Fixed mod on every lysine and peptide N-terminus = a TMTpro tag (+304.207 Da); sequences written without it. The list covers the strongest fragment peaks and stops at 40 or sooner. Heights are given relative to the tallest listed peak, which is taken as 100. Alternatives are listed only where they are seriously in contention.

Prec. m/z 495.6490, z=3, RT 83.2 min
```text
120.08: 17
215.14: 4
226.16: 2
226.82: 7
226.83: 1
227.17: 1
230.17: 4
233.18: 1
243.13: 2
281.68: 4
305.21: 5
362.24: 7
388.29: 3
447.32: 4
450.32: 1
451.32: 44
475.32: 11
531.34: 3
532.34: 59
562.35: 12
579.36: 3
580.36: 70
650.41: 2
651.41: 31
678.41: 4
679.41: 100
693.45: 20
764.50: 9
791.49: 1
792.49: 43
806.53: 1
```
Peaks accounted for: 451.32 [y(1)] | 226.16 [y(1) 2+] | 580.36 [y(2)] | 693.45 [y(3)] | 806.53 [y(4)] | 562.35 [y(7) 2+] | 362.24 [b(1)] | 475.32 [b(2)] | 532.34 [b(3)] | 679.41 [b(4)] | 792.49 [b(5)] | 281.68 [y(2)-H2O 2+] | 447.32 [a(2)] | 651.41 [a(4)] | 764.50 [a(5)] | 215.14 [int IE-CO] | 227.17 [int LI] | 243.13 [int IE] | 120.08 [F immonium] | 305.21 [intact tag]
Peptide matches:
#1 GIGFLIEK, probability 99%
PTMs: only the fixed ones | Theoretical neutral mass: 1483.9259 Da | Precursor error: -0.5 ppm | Explained intensity: 94% | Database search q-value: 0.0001 | Protein: Phosphoglycerate kinase (pgk, P62410) | Organism: Bdellovibrio bacteriovorus | Precursor neutral mass: 1483.925 Da | Order not shown by the fragments: none

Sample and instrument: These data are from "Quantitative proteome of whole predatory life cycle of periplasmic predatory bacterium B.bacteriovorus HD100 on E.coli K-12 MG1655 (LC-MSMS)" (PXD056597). Source species: Bdellovibrio bacteriovorus HD100. Experimental condition: strain: HD100 and K-12 MG1655; material: cell pellet; genotype: wild type; medium: Ca/HEPES buffer. Digestion enzyme: trypsin. Analysis was carried out on Orbitrap Fusion Lumos.